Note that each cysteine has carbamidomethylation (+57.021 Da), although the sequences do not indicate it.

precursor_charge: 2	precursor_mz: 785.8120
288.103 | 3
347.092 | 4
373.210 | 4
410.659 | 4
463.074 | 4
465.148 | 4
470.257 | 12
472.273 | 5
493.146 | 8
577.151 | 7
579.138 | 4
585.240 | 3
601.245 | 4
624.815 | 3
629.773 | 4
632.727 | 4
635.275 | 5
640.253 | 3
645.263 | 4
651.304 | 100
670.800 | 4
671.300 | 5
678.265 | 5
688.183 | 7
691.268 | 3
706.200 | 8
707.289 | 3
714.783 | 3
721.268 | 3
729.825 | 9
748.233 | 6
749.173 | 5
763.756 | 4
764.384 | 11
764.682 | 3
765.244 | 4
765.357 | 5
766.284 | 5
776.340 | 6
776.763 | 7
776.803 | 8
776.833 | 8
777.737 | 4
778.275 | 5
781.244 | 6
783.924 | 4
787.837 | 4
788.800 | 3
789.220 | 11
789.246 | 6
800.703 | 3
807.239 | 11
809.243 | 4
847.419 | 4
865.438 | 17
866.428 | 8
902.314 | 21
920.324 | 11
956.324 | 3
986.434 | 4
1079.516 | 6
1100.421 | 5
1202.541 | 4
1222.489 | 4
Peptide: CGEDDETIPSEYR
Certainty: 0.90
Modifications: only the fixed ones
Theoretical neutral mass: 1569.6253 Da
Mass error: -10.1 ppm
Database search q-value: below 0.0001
Observed mass: 1569.609 Da
Fragment ions: 651.304 (y5) | 764.384 (y6) | 865.438 (y7) | 577.151 (b5) | 807.239 (b7) | 920.324 (b8) | 847.419 (y7-H2O) | 688.183 (b6-H2O) | 902.314 (b8-H2O) | 776.803 (p-H2O^2)

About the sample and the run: Sample conditions: organism: Macaca fascicularis; material: sperm. Enzymatic digestion was performed using trypsin. MS/MS acquired on timsTOF Pro.